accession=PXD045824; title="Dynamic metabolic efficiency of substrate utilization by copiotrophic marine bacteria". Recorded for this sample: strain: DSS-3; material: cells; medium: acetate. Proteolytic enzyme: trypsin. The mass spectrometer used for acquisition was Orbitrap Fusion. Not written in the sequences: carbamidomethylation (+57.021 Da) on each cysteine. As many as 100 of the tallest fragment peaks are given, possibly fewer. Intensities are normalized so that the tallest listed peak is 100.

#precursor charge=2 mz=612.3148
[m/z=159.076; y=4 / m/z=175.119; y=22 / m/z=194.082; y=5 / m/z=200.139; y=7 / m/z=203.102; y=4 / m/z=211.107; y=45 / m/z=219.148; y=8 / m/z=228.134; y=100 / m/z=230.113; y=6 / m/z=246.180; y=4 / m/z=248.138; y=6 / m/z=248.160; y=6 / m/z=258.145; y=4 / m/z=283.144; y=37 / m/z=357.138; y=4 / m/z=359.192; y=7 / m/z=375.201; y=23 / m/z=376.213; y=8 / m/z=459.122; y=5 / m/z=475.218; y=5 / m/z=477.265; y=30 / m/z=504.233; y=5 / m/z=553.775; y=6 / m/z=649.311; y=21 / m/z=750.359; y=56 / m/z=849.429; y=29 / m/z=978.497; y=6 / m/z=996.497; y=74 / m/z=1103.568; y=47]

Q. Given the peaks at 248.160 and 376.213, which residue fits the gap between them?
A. That is a gap of 128.053, so it matches glutamine (Q) (residue mass 128.059).

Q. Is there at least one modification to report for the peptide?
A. Modifications to report: none.

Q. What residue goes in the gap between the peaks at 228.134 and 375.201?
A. They sit 147.067 apart, and that matches phenylalanine (F) (residue mass 147.068).

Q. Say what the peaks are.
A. y_2 +TK = 248.160, y_3 +Q = 376.213, y_4 +T = 477.265, y_6 +GD = 649.311, y_7 +T = 750.359, y_8 +V = 849.429, y_9 +F = 996.497, b_2 +VQ = 228.134, b_3 +F = 375.201, y_3-NH3 = 359.192, y_10-H2O^2 = 553.775, b_2-NH3 = 211.107, a_2 = 200.139, internal-TG = 159.076, internal-TQ = 230.113, internal-VTG = 258.145

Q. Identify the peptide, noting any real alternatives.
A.
  VQFVTGDTQTK | 0.99

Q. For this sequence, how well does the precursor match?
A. The error is -3.5 ppm, given a calculated m/z of 612.3170.

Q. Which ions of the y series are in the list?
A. y2, y3, y4, y6, y7, y8 and y9.